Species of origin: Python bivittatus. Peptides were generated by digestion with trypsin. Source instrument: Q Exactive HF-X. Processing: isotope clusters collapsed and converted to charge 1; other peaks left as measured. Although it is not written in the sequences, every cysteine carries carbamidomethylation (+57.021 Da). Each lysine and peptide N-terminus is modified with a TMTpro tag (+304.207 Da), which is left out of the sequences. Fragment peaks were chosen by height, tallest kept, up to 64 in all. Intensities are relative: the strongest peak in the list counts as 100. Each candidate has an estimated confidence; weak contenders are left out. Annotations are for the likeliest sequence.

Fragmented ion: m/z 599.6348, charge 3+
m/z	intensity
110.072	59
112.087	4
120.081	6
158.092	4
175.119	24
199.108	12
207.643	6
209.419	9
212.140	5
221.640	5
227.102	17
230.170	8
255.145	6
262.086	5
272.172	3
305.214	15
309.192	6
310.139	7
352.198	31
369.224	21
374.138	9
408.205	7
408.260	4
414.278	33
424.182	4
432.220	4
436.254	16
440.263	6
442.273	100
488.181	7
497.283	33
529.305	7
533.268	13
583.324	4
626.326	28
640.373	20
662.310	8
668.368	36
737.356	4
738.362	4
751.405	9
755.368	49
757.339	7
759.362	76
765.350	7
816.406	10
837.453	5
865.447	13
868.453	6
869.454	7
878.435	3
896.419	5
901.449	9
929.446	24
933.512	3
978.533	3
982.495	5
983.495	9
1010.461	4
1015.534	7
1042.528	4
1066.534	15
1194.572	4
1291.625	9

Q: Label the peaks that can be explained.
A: imm(H) at 110.072 | imm(R-NH3) at 112.087 | y1-NH3 at 158.092 | y1 at 175.119 | internal PE-CO at 199.108 | b1²⁺ at 221.640 | internal PE at 227.102 | y2-NH3 at 255.145 | internal M(ox)N at 262.086 | y2 at 272.172 | cleaved tag at 305.214 | y3-NH3 at 352.198 | y3 at 369.224 | internal PEM(ox) at 374.138 | b4²⁺ at 408.205 | a1 at 414.278 | y4 at 440.263 | b1 at 442.273 | internal PEM(ox)N at 488.181 | y5 at 497.283 | y6 at 626.326 | a3 at 640.373 | b3 at 668.368 | y7-H2O at 737.356 | b4-CH4SO at 751.405 | y7 at 755.368 | b5-CH4SO at 865.447 | y8 at 868.453 | a5 at 901.449 | b5 at 929.446 | b6-CH4SO at 978.533 | y9 at 982.495 | b6 at 1042.528 | y11-CH4SO at 1194.572 | y12-CH4SO at 1291.625

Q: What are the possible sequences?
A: HPEM(ox)NIEEGAPPR [99%]

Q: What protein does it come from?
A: Nucleolar transcription factor 1 (UBTF, A0A9F5MXQ4), residues 267 to 279.

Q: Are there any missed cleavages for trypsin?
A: No missed cleavages.

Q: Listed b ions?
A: b1, b3, b4, b5 and b6.